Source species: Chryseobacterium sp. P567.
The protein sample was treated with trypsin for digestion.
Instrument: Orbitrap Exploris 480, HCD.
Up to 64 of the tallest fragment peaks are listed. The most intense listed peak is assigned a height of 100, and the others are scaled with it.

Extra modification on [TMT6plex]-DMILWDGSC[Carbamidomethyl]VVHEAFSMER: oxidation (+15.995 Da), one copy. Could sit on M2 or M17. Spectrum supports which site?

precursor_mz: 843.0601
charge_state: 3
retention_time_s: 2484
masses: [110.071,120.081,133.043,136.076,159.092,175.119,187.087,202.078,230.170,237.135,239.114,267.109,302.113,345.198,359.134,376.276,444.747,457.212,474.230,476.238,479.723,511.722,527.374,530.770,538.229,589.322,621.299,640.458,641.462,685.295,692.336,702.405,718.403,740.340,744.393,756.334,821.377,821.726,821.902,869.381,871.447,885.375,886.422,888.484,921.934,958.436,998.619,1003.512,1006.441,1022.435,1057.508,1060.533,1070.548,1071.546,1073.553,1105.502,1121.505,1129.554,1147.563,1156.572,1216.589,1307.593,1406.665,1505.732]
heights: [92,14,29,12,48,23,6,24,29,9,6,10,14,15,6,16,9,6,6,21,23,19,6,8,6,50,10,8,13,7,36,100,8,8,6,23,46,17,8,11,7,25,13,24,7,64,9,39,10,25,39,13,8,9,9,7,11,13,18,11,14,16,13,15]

Checked against b3 at 589.322, b4 at 702.405 and b6 at 1003.512: M17 fits, no fit for M2. The modification sits at M17, so the peptide is [TMT6plex]-DMILWDGSC[Carbamidomethyl]VVHEAFSM[Oxidation]ER.

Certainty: almost certain
Ions assigned: 110.071 = immonium H; 120.081 = immonium F; 133.043 = immonium C(cam); 159.092 = immonium W; 175.119 = y1; 230.170 = cleaved tag; 237.135 = internal VH; 239.114 = internal HE-CO; 267.109 = internal HE; 302.113 = internal WD; 345.198 = b1; 359.134 = internal WDG; 474.230 = y4-CH4SO; 476.238 = b2; 479.723 = y8-CH4SO²⁺; 511.722 = y8²⁺; 538.229 = y4; 589.322 = b3; 621.299 = y5-CH4SO; 685.295 = y5; 692.336 = y6-CH4SO; 702.405 = b4; 756.334 = y6; 821.377 = y7-CH4SO; 821.726 = parent-CH4SO³⁺; 821.902 = b12²⁺; 885.375 = y7; 886.422 = b13²⁺; 888.484 = b5; 921.934 = b14²⁺; 958.436 = y8-CH4SO; 1003.512 = b6; 1022.435 = y8; 1057.508 = y9-CH4SO; 1060.533 = b7; 1121.505 = y9; 1129.554 = b8-H2O; 1147.563 = b8; 1156.572 = y10-CH4SO; 1307.593 = b9; 1406.665 = b10; 1505.732 = b11